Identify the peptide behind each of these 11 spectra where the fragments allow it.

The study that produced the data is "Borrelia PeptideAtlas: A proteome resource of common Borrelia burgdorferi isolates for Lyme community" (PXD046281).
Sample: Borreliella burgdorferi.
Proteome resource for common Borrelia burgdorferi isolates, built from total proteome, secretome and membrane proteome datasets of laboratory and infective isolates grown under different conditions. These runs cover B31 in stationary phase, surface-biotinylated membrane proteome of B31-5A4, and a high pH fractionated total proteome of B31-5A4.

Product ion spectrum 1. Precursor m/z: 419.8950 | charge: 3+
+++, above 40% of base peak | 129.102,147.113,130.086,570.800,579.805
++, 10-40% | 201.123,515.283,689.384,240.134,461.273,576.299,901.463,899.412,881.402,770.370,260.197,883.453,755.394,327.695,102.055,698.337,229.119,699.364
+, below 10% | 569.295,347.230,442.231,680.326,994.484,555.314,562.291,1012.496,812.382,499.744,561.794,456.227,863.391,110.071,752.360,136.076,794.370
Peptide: (-17.03)-QLKN(+0.98)TLSNDLK
P(correct): 0.90
Lower-ranked matches: (-17.03)-Q(+0.98)LKNTLSNDLK [0.10]
Elemental formula: C54H92N14O20
Error: +1.5 ppm
What each peak is under the best match: y(1)-H2O (129.102) | y(1)-NH3 (130.086) | y(1) (147.113) | y(2) (260.197) | b(8)++ (442.231) | b(9)++ (499.744) | b(5) (569.295) | y(5) (576.299) | y(6) (689.384) | b(8) (883.453)

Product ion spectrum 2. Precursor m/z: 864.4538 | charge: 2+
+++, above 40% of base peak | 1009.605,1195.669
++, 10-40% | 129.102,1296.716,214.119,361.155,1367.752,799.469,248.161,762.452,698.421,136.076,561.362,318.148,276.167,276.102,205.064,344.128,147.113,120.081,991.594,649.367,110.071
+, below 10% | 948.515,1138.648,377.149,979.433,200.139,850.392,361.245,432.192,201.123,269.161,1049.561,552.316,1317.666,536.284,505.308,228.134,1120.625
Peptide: (+42.01)-LGM(+15.99)ATGEPITHSLLTK picked at isotope +1
P(correct): 0.99
Lower-ranked matches: none
Elemental formula: C75H127N19O25S
What each peak is: Imm-H (110.071) | y(1)-H2O (129.102) | y(1) (147.113) | internal SL (201.123) | internal GM(+15.99) (205.064) | y(2) (248.161) | internal GM(+15.99)A (276.102) | y(3) (361.245) | internal GM(+15.99)AT (377.149) | y(9)++ (505.308) | internal PITHS (536.284) | y(5) (561.362) | internal PITHSL (649.367) | y(6) (698.421) | y(7) (799.469) | y(9)-H2O (991.594) | y(9) (1009.605) | y(10) (1138.648) | y(11) (1195.669) | y(12) (1296.716) | y(13) (1367.752)

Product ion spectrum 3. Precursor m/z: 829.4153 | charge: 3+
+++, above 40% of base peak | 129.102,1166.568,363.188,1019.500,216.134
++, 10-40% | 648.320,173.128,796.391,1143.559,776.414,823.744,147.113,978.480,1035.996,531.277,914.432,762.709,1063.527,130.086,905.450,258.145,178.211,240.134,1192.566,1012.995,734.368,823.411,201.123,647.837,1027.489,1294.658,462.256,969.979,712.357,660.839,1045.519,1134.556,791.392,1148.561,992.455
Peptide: not identified

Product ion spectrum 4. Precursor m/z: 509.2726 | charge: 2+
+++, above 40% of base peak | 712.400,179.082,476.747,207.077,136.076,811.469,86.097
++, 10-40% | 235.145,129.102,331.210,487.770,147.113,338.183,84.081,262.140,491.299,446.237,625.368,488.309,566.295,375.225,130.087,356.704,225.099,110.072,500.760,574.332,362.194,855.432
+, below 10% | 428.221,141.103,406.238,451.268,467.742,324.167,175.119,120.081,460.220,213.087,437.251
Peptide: (+42.01)-YVSHILDK picked at isotope +1
P(correct): 0.90
Lower-ranked matches: none
Elemental formula: C47H73N11O14
What each peak is: Imm-K-NH3 (84.081) | Imm-L/I (86.097) | Imm-H (110.072) | y(1)-H2O (129.102) | y(1)-NH3 (130.087) | Imm-Y (136.076) | y(1) (147.113) | internal SH (225.099) | y(2) (262.140) | internal VSH (324.167) | internal SHI (338.183) | y(6)++ (356.704) | y(3) (375.225) | y(7)++ (406.238) | internal VSHI (437.251) | internal SHIL (451.268) | y(4) (488.309) | y(5) (625.368) | y(6) (712.400) | y(7) (811.469)

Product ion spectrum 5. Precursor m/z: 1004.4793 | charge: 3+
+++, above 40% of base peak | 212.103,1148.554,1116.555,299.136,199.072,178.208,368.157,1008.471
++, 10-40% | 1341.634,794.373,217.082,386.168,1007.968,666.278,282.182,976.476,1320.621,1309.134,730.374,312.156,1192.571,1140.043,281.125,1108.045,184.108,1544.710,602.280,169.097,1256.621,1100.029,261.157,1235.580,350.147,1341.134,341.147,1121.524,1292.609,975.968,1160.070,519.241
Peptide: ESLPNSSPAIIQNDSHAQNNVKM(+15.99)EENK picked at isotope +1
P(correct): 0.98
Lower-ranked matches: none
Elemental formula: C123H200N38O48S
What each peak is: b(2)-H2O (199.072) | b(2) (217.082) | y(2) (261.157) | internal PNS-H2O (281.125) | internal PAI (282.182) | internal PNS (299.136) | b(3)-H2O (312.156) | internal PNSS (386.168) | y(4) (519.241) | y(5)-CH4SO (602.280) | y(5) (666.278) | y(6)-CH4SO (730.374) | y(6) (794.373) | y(17)-CH4SO++ (975.968) | y(17)-CH4SO++ M+1 (976.476) | y(17)++ (1007.968) | y(17)++ M+1 (1008.471) | y(19)++ (1100.029) | y(20)-CH4SO++ (1116.555) | y(9) (1121.524) | y(20)-NH3++ (1140.043) | y(20)++ (1148.554) | y(22)++ (1235.580) | y(11)-CH4SO (1256.621) | y(23)++ (1292.609) | y(24)-CH4SO++ (1309.134) | y(11) (1320.621) | y(24)++ (1341.134) | y(24)++ M+1 (1341.634) | y(13) (1544.710)

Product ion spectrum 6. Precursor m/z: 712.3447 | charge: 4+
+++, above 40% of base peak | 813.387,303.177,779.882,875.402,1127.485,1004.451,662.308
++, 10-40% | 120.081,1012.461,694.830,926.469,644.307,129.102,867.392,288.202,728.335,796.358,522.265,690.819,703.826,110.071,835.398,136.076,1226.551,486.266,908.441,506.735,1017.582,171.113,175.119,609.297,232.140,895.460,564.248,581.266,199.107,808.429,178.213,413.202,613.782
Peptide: not identified

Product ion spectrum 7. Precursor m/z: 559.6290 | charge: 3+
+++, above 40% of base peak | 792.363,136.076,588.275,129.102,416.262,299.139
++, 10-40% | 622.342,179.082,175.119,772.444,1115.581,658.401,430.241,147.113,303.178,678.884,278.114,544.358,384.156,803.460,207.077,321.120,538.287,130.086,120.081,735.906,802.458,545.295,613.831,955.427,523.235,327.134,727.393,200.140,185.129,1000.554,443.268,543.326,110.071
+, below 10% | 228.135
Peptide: (+42.01)-YNLKDDINNKIQR picked at isotope +1
P(correct): 0.55
Lower-ranked matches: (+42.01)-YN(+0.98)LKDDINNKIQR [0.45]
What each peak is under the best match: Imm-Y (136.076) | y(1) (175.119) | internal NL-CO (200.140) | internal NL (228.135) | y(2) (303.178) | y(3) (416.262) | y(7)++ (443.268) | y(4) (544.358) | y(10)-NH3++ (613.831) | y(10)++ (622.342) | y(5) (658.401) | y(11)++ (678.884) | y(12)-NH3++ (727.393) | y(12)++ (735.906) | y(6) (772.444) | y(8) (1000.554) | y(9) (1115.581)

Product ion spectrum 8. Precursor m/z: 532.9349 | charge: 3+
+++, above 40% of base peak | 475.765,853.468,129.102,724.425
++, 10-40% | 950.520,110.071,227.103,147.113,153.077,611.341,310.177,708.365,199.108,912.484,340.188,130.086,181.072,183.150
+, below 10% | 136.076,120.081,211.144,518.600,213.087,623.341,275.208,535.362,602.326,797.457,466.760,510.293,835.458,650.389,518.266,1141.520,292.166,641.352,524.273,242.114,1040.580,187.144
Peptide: (+42.01)-HPDYKDFDFLKK picked at isotope +2
P(correct): 0.99
Lower-ranked matches: none
Elemental formula: C76H107N17O21
What each peak is: Imm-H (110.071) | Imm-F (120.081) | y(1)-H2O (129.102) | y(1)-NH3 (130.086) | Imm-Y (136.076) | y(1) (147.113) | y(2) (275.208) | y(4) (535.362) | y(9)++ (602.326) | y(5) (650.389) | y(11)++ (708.365) | y(6) (797.457) | y(7) (912.484) | y(8) (1040.580)

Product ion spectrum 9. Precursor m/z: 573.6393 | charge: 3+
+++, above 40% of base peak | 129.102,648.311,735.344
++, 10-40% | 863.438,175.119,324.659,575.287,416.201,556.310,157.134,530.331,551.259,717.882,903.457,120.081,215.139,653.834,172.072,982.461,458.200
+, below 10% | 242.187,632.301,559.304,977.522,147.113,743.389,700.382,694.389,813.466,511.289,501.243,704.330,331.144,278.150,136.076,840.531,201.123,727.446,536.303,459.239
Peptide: no confident match

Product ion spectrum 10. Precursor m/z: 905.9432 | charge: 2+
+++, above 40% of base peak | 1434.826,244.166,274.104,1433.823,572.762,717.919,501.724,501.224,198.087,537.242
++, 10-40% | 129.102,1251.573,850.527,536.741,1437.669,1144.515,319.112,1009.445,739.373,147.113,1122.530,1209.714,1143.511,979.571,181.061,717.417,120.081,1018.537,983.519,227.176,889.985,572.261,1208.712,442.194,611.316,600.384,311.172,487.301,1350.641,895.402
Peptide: unassigned

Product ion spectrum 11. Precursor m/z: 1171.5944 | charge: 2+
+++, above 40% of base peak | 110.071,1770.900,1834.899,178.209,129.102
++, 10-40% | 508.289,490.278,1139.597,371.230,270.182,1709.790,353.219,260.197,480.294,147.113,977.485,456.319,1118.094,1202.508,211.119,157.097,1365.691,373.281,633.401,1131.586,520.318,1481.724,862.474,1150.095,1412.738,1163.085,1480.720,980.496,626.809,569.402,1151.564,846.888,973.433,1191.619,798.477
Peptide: (+42.01)-IITHPNFN(+0.98)GNTLDNDIM(+15.99)LIK
P(correct): 0.75
Lower-ranked matches: (+42.01)-IITHPN(+0.98)FNGNTLDNDIM(+15.99)LIK [0.10]; (+42.01)-IITHPNFNGN(+0.98)TLDNDIM(+15.99)LIK [0.05]
What each peak is under the best match: Imm-H (110.071) | y(1)-H2O (129.102) | y(1) (147.113) | y(2) (260.197) | y(3) (373.281) | y(4)-CH4SO (456.319) | y(4) (520.318) | y(5)-CH4SO (569.402) | b(11)++ (626.809) | y(5) (633.401) | y(7)-CH4SO (798.477) | b(15)-NH3++ (846.888) | y(7) (862.474) | y(8) (977.485) | b(8) (980.496) | parent-CH4SO++ (1139.597) | b(10) (1151.564) | parent-NH3++ (1163.085) | y(10) (1191.619) | b(12) (1365.691) | b(13) (1480.720) | b(13) M+1 (1481.724) | b(15) (1709.790)